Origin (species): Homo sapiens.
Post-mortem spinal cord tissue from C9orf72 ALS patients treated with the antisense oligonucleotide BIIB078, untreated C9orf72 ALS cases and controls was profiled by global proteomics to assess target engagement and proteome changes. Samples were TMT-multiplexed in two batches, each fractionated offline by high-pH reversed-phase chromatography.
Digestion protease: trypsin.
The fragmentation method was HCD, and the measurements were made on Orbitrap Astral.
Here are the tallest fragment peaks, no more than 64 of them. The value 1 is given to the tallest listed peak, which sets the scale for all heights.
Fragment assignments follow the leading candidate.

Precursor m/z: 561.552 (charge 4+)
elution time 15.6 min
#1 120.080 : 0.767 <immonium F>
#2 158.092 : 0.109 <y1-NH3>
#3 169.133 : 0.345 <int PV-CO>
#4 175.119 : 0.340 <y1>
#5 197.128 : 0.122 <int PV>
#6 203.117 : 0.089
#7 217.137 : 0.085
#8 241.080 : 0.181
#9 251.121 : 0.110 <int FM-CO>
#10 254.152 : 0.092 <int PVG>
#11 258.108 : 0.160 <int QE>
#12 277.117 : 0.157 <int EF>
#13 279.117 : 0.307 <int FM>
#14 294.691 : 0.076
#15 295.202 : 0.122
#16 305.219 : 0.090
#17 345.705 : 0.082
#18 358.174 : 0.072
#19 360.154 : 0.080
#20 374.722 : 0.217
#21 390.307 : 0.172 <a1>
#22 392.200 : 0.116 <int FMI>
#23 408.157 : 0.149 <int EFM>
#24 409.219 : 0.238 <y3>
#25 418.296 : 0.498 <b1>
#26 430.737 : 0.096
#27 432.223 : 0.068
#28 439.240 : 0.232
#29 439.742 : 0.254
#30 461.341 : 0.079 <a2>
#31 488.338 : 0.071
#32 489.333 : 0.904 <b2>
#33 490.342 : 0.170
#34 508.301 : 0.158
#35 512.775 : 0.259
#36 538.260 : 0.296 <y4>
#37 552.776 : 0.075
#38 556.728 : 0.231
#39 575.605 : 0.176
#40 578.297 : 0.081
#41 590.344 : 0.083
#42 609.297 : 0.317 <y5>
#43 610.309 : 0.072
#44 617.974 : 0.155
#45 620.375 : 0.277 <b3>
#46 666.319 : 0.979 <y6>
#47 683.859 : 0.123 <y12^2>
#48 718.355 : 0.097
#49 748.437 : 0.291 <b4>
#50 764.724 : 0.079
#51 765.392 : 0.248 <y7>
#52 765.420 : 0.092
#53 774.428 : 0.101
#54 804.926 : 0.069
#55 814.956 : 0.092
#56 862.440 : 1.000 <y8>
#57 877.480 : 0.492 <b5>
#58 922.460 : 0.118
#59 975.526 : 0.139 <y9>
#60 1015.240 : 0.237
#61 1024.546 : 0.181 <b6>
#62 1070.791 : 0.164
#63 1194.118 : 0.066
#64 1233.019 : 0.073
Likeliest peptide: [TMTpro]-LAMQEFMILPVGAESFR - 0.99
Molecular formula: C96[13C]7H164N22[15N]2O27S2 | Calculated monoisotopic mass: 2242.1815 Da | Explained intensity: 67% | Cleavages seen: 14 of 16 | Source protein: Gamma-enolase (ENO2, P09104) | Position in protein: 163-179 | Species: Homo sapiens | Measured neutral mass: 2242.179 Da